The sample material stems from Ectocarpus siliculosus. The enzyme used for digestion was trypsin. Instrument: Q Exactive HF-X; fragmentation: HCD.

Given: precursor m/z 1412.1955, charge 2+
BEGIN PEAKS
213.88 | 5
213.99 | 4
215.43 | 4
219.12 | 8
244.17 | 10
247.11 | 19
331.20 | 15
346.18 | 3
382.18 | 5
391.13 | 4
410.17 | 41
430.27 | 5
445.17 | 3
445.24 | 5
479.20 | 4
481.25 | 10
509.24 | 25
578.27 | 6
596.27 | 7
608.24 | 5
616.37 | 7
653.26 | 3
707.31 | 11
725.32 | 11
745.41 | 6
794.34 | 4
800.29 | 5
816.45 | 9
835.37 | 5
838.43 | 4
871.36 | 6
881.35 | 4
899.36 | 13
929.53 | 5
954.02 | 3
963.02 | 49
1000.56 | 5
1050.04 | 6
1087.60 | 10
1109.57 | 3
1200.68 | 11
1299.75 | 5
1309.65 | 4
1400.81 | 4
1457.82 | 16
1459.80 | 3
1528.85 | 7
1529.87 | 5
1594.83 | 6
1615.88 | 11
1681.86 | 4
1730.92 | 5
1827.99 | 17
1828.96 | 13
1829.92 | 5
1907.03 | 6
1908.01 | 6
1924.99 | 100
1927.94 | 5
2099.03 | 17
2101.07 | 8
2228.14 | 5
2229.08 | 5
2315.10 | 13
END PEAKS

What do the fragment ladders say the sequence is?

With a charge of 2+, the precursor at m/z 1412.1955 amounts to 2822.376 Da as a neutral molecule.

For the y series, read from the C-terminus and start from water plus a proton (19.018):
y2 244.17: +225.15 = a gap consistent with K + P
y3 331.20: +87.03 = S
y4 430.27: +99.07 = V
y6 616.37: +186.10 = a gap consistent with S + V
y7 745.41: +129.04 = E
y8 816.45: +71.04 = A
y9 929.53: +113.08 = L/I
y10 1000.56: +71.03 = A
y11 1087.60: +87.04 = S
y12 1200.68: +113.08 = L/I
y13 1299.75: +99.07 = V
y14 1400.81: +101.06 = T
y15 1457.82: +57.01 = G
y16 1528.85: +71.03 = A
y17 1615.88: +87.03 = S
y18 1730.92: +115.04 = D
y19 1827.99: +97.07 = P
Between the last y ion and the whole peptide (MH+): 995.39 = residues not identified by this step

Start at 1.007 (a proton) and follow the b series from the N-terminus:
b2 247.11: +246.10 = a gap consistent with M(+15.99) + V
b3 410.17: +163.06 = Y
b4 509.24: +99.07 = V
b5 596.27: +87.03 = S
b6 725.32: +129.05 = E
b? 899.36: +174.04 = residues not identified by this step

Between the cleavages of b 899.36 and y 1827.99, by the precursor mass: 97.04 = P

Together the steps give <gap 246.10>YVSE<gap 174.04>PPDSAGTVLSALAE<gap 186.10>VS<gap 225.15>, with each open stretch written as its mass. Read L as L or I.

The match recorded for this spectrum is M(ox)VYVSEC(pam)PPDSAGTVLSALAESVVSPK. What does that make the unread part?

246.10: M(ox)V, 246.104 by calculation
174.04: C(pam), 174.046 by calculation
186.10: SV, 186.100 by calculation
225.15: PK, 225.148 by calculation
Its calculated mass is 2822.372 Da, and the precursor gives 2822.376.

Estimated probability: 0.90
Peaks accounted for: 219.12: a_2; 244.17: y_2; 247.11: b_2; 331.20: y_3; 346.18: b_3-CH4SO; 382.18: a_3; 391.13: int SEC(pam); 410.17: b_3; 430.27: y_4; 445.24: b_4-CH4SO; 481.25: a_4; 509.24: b_4; 578.27: b_5-H2O; 596.27: b_5; 616.37: y_6; 707.31: b_6-H2O; 725.32: b_6; 745.41: y_7; 816.45: y_8; 835.37: b_7-CH4SO; 871.36: a_7; 881.35: b_7-H2O; 899.36: b_7; 929.53: y_9; 954.02: y_20-H2O++; 963.02: y_20++; 1000.56: y_10; 1050.04: y_21++; 1087.60: y_11; 1200.68: y_12; 1299.75: y_13; 1400.81: y_14; 1457.82: y_15; 1528.85: y_16; 1615.88: y_17; 1730.92: y_18; 1827.99: y_19; 1907.03: y_20-H2O; 1908.01: y_20-NH3